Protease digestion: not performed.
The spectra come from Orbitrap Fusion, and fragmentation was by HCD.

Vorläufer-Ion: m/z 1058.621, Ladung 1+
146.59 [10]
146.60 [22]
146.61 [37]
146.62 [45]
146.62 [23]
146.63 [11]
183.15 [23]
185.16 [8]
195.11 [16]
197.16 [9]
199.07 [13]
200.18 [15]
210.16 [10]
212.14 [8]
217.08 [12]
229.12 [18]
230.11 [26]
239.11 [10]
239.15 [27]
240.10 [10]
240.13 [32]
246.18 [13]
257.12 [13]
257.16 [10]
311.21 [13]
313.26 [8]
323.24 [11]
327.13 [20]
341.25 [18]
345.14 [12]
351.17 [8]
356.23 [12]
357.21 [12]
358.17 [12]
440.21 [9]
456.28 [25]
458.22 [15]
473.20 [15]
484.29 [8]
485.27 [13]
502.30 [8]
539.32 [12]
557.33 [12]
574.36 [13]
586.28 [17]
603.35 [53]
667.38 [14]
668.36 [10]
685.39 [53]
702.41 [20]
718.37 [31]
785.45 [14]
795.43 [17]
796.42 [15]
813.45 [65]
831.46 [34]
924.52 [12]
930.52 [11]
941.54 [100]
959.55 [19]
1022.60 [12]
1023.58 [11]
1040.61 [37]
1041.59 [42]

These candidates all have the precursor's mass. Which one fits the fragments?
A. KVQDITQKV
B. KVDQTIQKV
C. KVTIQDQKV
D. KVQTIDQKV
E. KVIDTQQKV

E - KVIDTQQKV.

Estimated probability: 99%
Explained peaks:
246.18  y2
502.30  y4
603.35  y5
718.37  y6
831.46  y7
930.52  y8
341.25  b3
456.28  b4
557.33  b5
685.39  b6
813.45  b7
941.54  b8
356.23  y3-H2O
484.29  y4-H2O
485.27  y4-NH3
539.32  b5-H2O
667.38  b6-H2O
668.36  b6-NH3
795.43  b7-H2O
796.42  b7-NH3
924.52  b8-NH3
200.18  a2
313.26  a3
785.45  a7
1040.61  prec-H2O
1041.59  prec-NH3
199.07  int. DT-H2O
217.08  int. DT
229.12  int. ID
230.11  int. TQ
257.12  int. QQ
257.16  int. QK
327.13  int. DTQ-H2O
345.14  int. DTQ
358.17  int. TQQ
458.22  int. IDTQ
473.20  int. DTQQ